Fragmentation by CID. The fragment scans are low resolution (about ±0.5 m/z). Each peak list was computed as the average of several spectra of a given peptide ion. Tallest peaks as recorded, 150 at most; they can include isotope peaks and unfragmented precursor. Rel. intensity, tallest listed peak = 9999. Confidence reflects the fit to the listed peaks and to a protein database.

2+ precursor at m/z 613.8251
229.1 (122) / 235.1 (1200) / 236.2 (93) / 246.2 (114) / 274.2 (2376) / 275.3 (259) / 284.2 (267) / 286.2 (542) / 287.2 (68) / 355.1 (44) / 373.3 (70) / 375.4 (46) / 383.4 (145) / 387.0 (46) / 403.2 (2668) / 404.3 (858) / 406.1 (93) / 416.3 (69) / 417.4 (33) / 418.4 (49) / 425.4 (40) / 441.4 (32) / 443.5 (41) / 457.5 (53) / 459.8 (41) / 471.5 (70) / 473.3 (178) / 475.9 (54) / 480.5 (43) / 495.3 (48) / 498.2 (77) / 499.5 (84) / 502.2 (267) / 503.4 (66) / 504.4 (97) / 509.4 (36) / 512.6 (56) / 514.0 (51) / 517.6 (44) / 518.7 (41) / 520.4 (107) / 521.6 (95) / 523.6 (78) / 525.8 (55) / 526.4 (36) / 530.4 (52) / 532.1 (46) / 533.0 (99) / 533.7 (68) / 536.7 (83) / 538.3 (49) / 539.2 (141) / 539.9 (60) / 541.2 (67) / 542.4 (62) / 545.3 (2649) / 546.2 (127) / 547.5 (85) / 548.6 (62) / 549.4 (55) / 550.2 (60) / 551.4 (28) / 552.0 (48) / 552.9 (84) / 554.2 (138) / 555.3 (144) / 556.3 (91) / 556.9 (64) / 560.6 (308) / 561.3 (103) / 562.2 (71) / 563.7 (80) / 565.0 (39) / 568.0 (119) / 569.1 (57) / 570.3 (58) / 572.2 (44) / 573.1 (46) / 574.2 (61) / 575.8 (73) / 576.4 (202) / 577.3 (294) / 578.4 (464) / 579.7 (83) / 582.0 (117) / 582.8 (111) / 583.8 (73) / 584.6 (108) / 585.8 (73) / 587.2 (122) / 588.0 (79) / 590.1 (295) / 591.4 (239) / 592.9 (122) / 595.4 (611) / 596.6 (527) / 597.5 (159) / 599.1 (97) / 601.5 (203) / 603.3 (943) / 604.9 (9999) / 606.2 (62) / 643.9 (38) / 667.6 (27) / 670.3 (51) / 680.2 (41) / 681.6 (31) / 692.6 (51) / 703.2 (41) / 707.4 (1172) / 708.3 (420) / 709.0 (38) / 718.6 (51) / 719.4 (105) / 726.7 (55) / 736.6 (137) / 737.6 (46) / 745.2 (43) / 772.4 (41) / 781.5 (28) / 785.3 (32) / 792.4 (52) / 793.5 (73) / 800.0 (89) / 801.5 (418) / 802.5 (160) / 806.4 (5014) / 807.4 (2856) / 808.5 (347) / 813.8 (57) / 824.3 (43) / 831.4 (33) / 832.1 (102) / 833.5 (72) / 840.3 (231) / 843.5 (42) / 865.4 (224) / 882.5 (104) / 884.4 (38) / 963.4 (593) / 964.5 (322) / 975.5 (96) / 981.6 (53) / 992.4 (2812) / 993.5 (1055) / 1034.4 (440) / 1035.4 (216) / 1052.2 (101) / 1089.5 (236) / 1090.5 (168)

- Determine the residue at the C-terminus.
  Arginine (R)

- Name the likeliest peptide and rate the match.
  HPWVFSGAVAR (near certain)

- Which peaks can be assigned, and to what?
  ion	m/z
b2	235.1
b3-H2O	403.2
b3-H2O isotope	404.3
b4-H2O	502.2
b4-H2O isotope	503.4
y10++	545.3
precursor-H2O++	604.9
y7	707.4
y7 isotope	708.3
y8	806.4
y8 isotope	807.4
b8-NH3	865.4
b9-H2O	963.4
y9	992.4
y9 isotope	993.5
b10-H2O	1034.4
b10-H2O isotope	1035.4
y10	1089.5
y10 isotope	1090.5

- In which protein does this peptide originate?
  Ribosomal RNA large subunit methyltransferase I (rlmI, P75876), residues 19 to 29.

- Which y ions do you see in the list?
  y7, y8, y9 and y10.

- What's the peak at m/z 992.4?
  m/z 992.4 is identified as y9, representing the last 9 residues (WVFSGAVAR), charge 1+.

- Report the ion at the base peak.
  mz=604.9; ion=precursor-H2O++; description=the whole peptide after loss of water